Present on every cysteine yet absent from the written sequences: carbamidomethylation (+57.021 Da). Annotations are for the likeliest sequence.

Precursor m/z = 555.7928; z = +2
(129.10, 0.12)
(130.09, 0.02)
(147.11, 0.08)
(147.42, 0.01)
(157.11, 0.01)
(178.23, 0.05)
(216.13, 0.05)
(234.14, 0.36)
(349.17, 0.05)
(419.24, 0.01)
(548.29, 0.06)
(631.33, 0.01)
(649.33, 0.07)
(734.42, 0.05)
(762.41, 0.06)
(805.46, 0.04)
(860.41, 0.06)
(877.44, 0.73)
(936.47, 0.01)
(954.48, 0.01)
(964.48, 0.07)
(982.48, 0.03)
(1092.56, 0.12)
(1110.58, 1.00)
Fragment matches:
147.11,y1 +K
234.14,y2 +S
349.17,y3 +D
954.48,y8
419.24,b3 +RYV
548.29,b4 +E
649.33,b5 +T
762.41,b6 +L
877.44,b7 +D
964.48,b8 +S
129.10,y1-H2O
130.09,y1-NH3
216.13,y2-H2O
936.47,y8-H2O
631.33,b5-H2O
860.41,b7-NH3
734.42,a6
1110.58,precursor
Best candidate: RYVETLDSK
Match probability: 99%
Runners-up: nothing close
Modified residues: none
Precursor error: -0.6 ppm
Bond coverage: 7 of 8
Protein: Thioredoxin domain-containing protein 17 (LOC113508756, A0A7E5X5B1)
Position in protein: 15-23
Protein's organism: Trichoplusia ni
Neutral mass: 1109.571 Da
Residues the ladder does not order: Y2-V3

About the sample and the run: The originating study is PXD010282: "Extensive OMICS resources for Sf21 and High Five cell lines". Species listed for the study: Spodoptera frugiperda and Trichoplusia ni. Conditions of this sample: strain: High Five; material: cells; extract: tryptic peptides, high pH reversed-phase prefractionated; method: MaxQuant Andromeda peak list, HCD FTMS. Peptides were produced with trypsin as the protease. Processing: isotope clusters collapsed and converted to charge 1; other peaks left as measured.